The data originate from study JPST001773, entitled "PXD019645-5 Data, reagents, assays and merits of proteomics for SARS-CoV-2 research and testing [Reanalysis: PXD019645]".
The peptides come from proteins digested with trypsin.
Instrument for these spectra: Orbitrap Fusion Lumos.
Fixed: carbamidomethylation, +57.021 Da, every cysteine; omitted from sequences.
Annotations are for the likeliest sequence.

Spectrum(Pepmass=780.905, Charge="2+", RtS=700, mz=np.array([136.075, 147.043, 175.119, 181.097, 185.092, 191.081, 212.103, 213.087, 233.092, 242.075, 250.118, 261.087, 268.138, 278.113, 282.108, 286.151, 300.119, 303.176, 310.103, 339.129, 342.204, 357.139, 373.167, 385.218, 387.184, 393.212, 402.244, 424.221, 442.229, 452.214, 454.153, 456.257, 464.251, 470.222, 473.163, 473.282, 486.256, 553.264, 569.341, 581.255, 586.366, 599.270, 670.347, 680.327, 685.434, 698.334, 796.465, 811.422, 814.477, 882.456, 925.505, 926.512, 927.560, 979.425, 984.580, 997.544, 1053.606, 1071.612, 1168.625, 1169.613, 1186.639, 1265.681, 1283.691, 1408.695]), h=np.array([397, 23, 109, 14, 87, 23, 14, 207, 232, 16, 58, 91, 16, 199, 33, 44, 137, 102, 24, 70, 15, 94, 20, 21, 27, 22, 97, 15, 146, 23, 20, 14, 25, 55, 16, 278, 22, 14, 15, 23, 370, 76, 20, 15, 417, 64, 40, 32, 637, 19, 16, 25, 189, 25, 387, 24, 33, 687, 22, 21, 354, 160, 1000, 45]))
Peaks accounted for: 175.119 y_1 | 303.176 y_2 | 402.244 y_3 | 473.282 y_4 | 586.366 y_5 | 685.434 y_6 | 814.477 y_7 | 927.560 y_8 | 984.580 y_9 | 1071.612 y_10 | 1186.639 y_11 | 1283.691 y_12 | 278.113 b_2 | 286.151 y_2-NH3 | 385.218 y_3-NH3 | 456.257 y_4-NH3 | 569.341 y_5-NH3 | 796.465 y_7-H2O | 1053.606 y_10-H2O | 1168.625 y_11-H2O | 1169.613 y_11-NH3 | 1265.681 y_12-H2O | 261.087 b_2-NH3 | 473.163 b_4-NH3 | 250.118 a_2 | 185.092 internal PD-CO | 212.103 internal NP | 213.087 internal PD | 282.108 internal PDS-H2O | 300.119 internal PDS | 342.204 internal LEV | 357.139 internal PDSG | 387.184 internal SGLE | 470.222 internal PDSGL | 136.075 immonium Y
Candidate: YNPDSGLEVLAVQR
Estimated confidence: 0.99
Runners-up: none found
Theoretical neutral mass: 1559.7944 Da; Intensity explained: 85%; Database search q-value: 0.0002; Precursor neutral mass: 1559.795 Da; Order not fixed by the main ion series: Y1-N2